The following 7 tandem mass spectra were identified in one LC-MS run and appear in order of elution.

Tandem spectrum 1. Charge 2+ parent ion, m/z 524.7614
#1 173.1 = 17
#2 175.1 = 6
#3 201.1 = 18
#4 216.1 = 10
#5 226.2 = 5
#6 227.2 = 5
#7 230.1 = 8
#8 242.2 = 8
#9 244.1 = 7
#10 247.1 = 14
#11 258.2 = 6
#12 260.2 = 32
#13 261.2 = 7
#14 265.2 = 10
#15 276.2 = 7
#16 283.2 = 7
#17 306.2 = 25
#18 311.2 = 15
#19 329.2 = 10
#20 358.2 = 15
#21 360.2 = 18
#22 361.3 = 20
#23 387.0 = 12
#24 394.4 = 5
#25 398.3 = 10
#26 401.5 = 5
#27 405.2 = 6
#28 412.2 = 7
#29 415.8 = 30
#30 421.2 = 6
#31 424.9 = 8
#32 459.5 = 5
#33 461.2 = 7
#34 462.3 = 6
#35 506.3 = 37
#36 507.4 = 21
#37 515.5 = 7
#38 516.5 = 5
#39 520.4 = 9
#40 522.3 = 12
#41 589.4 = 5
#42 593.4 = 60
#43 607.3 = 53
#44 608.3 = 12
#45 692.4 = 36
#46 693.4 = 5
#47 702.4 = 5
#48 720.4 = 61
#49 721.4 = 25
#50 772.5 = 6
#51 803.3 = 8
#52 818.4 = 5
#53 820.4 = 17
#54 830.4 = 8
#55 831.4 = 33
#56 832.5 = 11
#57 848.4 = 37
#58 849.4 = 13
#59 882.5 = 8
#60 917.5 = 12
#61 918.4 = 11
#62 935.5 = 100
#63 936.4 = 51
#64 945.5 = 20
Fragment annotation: 276.2 y2 +EK; 405.2 y3 +E; 520.4 y4 +D; 607.3 y5 +S; 720.4 y6 +L; 848.4 y7 +Q; 424.9 y7^2; 935.5 y8 +S; 201.1 b2 +IS; 329.2 b3 +Q; 258.2 y2-18; 589.4 y5-18; 702.4 y6-18; 830.4 y7-18; 831.4 y7-17; 917.5 y8-18; 311.2 b3-18; 173.1 a2; 608.3 y5 iso1; 721.4 y6 iso1; 832.5 y7-17 iso1; 849.4 y7 iso1; 936.4 y8 iso1
Best candidate: ISQLSDEEK
ID confidence: firm

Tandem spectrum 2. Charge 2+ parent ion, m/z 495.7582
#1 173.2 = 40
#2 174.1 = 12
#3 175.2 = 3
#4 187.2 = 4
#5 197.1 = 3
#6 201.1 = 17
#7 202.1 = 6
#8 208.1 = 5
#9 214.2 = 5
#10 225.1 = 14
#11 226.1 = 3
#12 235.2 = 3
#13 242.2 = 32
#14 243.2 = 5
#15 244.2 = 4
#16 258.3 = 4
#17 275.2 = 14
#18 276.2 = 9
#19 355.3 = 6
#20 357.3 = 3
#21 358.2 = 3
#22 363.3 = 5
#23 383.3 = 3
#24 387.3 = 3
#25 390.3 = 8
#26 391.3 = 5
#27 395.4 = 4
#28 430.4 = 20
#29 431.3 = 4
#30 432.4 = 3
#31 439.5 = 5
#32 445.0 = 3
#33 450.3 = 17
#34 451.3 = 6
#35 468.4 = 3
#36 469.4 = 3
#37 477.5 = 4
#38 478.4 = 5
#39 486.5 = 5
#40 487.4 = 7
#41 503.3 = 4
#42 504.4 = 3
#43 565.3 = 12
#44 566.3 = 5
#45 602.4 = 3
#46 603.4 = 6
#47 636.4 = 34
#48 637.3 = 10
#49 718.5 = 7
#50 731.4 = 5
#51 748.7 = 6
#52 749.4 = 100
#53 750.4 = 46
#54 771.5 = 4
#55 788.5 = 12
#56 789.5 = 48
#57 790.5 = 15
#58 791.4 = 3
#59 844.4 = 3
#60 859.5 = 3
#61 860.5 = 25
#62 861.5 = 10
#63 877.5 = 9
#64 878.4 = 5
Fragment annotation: 276.2 y2 +EK; 363.3 y3 +S; 450.3 y4 +S; 565.3 y5 +D; 636.4 y6 +A; 749.4 y7 +L; 877.5 y8 +Q; 242.2 b2 +LQ; 355.3 b3 +L; 844.4 b8; 258.3 y2-18; 731.4 y7-18; 859.5 y8-18; 860.5 y8-17; 430.4 y8-18^2; 225.1 b2-17; 214.2 a2; 451.3 y4 iso1; 566.3 y5 iso1; 637.3 y6 iso1; 750.4 y7 iso1; 861.5 y8-17 iso1; 878.4 y8 iso1
Best candidate: LQLADSSEK
ID confidence: firm

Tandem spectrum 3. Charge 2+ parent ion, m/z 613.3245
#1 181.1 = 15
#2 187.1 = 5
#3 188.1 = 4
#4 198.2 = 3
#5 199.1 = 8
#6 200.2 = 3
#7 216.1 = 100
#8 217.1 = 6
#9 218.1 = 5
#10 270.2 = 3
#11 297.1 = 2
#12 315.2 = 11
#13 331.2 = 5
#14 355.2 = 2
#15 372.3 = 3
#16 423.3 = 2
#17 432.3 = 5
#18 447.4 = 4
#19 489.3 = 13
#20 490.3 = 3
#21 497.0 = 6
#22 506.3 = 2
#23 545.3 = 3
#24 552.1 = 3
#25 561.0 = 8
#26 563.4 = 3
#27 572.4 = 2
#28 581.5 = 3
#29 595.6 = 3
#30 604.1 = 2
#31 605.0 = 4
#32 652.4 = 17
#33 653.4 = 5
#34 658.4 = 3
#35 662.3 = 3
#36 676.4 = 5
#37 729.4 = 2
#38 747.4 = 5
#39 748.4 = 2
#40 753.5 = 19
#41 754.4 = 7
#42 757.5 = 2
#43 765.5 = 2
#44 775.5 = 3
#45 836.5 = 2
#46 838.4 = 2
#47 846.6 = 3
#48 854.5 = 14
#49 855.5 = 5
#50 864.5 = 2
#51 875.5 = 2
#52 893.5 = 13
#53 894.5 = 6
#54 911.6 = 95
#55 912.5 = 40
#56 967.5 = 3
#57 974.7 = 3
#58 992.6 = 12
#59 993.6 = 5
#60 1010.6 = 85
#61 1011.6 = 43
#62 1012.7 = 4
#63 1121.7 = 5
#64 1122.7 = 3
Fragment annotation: 331.2 y3 +LAK; 432.3 y4 +T; 489.3 y5 +G; 652.4 y6 +Y; 753.5 y7 +T; 854.5 y8 +T; 911.6 y9 +G; 1010.6 y10 +V; 216.1 b2 +SQ; 315.2 b3 +V; 372.3 b4 +G; 836.5 y8-18; 893.5 y9-18; 992.6 y10-18; 1121.7 y11-17; 198.2 b2-18; 199.1 b2-17; 297.1 b3-18; 355.2 b4-17; 490.3 y5 iso1; 653.4 y6 iso1; 754.4 y7 iso1; 855.5 y8 iso1; 912.5 y9 iso1; 1011.6 y10 iso1; 1122.7 y11-17 iso1
Best candidate: SQVGTTYGTLAK
ID confidence: firm

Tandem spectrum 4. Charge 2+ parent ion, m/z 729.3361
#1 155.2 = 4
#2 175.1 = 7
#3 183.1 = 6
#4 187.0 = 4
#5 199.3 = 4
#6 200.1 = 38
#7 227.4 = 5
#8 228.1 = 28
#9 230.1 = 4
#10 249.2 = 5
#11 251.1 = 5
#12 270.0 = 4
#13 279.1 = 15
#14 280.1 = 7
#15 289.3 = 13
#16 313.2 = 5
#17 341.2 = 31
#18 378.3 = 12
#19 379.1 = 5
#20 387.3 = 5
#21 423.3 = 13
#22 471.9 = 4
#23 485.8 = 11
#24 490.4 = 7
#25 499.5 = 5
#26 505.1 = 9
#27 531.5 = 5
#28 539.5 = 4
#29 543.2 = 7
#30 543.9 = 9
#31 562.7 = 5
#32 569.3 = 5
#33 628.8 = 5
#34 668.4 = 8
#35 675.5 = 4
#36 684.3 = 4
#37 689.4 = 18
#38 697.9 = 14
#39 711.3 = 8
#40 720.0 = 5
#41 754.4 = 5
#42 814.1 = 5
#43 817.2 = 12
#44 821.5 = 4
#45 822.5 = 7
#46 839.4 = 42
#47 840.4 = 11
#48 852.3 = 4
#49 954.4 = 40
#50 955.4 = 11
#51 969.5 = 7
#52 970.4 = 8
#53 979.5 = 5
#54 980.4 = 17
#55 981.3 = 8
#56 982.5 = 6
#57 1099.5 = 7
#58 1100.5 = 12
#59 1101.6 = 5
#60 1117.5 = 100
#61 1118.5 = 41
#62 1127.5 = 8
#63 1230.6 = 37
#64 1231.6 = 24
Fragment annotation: 175.1 y1 +R; 289.3 y2 +N; 668.4 y5 +YTD; 839.4 y7 +GN; 954.4 y8 +D; 1117.5 y9 +Y; 1230.6 y10 +I; 228.1 b2 +NL; 341.2 b3 +I; 821.5 y7-18; 822.5 y7-17; 1099.5 y9-18; 1100.5 y9-17; 200.1 a2; 313.2 a3; 840.4 y7 iso1; 955.4 y8 iso1; 1101.6 y9-17 iso1; 1118.5 y9 iso1; 1231.6 y10 iso1
Best candidate: NLIYDGNYTDNR
ID confidence: firm

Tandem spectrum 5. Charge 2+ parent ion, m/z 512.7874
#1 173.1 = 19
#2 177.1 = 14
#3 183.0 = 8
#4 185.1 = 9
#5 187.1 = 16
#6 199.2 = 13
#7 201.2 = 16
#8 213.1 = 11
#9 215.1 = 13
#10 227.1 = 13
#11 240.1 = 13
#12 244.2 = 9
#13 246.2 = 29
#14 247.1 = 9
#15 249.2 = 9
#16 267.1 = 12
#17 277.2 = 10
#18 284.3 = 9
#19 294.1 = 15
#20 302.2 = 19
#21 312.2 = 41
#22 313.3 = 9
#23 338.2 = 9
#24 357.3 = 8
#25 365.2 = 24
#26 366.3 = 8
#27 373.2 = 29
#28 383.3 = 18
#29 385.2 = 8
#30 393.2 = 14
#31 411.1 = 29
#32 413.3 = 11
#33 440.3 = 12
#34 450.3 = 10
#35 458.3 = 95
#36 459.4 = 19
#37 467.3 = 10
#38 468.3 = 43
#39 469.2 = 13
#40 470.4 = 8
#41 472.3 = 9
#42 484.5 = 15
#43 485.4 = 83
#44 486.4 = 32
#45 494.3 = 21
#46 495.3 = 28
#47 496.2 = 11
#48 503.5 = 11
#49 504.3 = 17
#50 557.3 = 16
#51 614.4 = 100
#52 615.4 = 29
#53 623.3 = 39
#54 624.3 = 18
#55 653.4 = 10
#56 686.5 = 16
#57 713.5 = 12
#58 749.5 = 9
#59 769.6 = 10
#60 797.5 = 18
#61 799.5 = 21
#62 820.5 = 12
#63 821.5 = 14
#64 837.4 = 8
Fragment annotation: 246.2 y2 +VK; 458.3 y4 +PD; 557.3 y5 +V; 614.4 y6 +G; 713.5 y7 +V; 357.3 y7^2; 312.2 b3 +[-17.0265]-QVT; 468.3 b5 +VG; 797.5 y8-17; 294.1 b3-18; 393.2 b4-18; 450.3 b5-18; 284.3 a3; 383.3 a4; 440.3 y4-18 or a5; 459.4 y4 iso1; 469.2 b5 iso1; 615.4 y6 iso1
Best candidate: [-17.0265]-QVTVGVPDVK
ID confidence: firm

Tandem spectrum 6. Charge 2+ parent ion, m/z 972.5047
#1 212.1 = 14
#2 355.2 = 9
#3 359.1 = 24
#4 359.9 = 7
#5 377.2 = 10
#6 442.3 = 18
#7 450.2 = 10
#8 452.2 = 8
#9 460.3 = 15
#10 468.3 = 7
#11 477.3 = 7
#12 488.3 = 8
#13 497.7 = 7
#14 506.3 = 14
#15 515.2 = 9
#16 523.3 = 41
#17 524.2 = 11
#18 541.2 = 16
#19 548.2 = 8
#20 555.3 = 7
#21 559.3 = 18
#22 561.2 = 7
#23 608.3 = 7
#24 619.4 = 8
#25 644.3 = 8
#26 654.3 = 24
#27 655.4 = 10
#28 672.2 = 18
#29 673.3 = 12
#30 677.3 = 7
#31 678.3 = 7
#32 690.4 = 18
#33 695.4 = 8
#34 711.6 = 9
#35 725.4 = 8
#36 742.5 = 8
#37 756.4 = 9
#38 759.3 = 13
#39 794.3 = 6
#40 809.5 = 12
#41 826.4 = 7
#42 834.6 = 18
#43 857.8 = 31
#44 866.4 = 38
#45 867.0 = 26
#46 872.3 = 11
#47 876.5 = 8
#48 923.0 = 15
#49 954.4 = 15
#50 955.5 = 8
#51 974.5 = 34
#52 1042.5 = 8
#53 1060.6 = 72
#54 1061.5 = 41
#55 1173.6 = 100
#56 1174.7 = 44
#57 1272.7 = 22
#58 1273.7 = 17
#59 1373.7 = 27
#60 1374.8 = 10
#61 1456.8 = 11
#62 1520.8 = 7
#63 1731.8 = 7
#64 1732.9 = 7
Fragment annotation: 377.2 y3 +TEK; 506.3 y4 +E; 619.4 y5 +I; 690.4 y6 +A; 876.5 y8 +AD; 1060.6 y10 +SP; 1173.6 y11 +L; 1272.7 y12 +V; 1373.7 y13 +T; 1520.8 y14 +M[+15.9949]; 1731.8 y16 +PN; 866.4 y16^2; 923.0 y17^2 +L; 488.3 y4-18; 1042.5 y10-18; 654.3 b6-18; 954.4 b9-17; 1061.5 y10 iso1; 1174.7 y11 iso1; 1273.7 y12 iso1; 1374.8 y13 iso1; 1732.9 y16 iso1
Best candidate: VLPNM[+15.9949]TVLSPADAIETEK
ID confidence: firm

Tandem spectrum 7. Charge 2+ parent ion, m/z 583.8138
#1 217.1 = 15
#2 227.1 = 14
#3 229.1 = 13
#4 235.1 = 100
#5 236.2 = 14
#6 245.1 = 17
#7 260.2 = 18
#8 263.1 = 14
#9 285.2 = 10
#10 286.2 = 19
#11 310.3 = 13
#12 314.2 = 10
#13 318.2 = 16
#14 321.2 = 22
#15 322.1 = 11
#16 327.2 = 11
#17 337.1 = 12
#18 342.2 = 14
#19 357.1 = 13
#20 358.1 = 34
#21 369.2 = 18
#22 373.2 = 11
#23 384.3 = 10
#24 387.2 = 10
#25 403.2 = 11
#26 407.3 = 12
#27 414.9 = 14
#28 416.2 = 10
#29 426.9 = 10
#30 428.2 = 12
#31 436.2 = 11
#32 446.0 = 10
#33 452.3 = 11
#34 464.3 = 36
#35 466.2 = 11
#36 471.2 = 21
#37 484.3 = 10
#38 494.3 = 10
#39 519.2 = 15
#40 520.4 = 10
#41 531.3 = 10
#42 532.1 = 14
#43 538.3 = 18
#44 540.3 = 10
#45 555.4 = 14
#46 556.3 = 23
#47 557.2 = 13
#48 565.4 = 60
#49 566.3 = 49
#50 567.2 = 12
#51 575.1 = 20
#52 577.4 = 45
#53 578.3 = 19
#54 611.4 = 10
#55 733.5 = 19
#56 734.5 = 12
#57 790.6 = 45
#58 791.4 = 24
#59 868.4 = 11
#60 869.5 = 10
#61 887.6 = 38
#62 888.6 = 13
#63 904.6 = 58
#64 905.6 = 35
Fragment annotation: 260.2 y2 +IK; 407.3 y3 +F; 464.3 y4 +G; 577.4 y5 +I; 733.5 y7 +GV; 790.6 y8 +G; 904.6 y9 +N; 263.1 b2 +DF; 887.6 y9-17; 245.1 b2-18; 416.2 b4-18; 235.1 a2; 575.1 precursor-18^2; 578.3 y5 iso1; 734.5 y7 iso1; 791.4 y8 iso1; 888.6 y9-17 iso1; 905.6 y9 iso1
Best candidate: DFNGGVIGFIK
ID confidence: firm

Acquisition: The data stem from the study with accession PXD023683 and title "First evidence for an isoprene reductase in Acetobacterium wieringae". Sample details: organism: enrichment culture (Acetobacterium wieringae and Comamonas sp.); material: cells; medium: H2/bicarbonate minimal medium; treatment: isoprene; time: 10 days. Enzyme used for proteolysis: trypsin. Tandem mass spectra were obtained on Orbitrap Fusion Lumos by means of HCD fragmentation. MS2 resolution: low (0.5 m/z tolerance).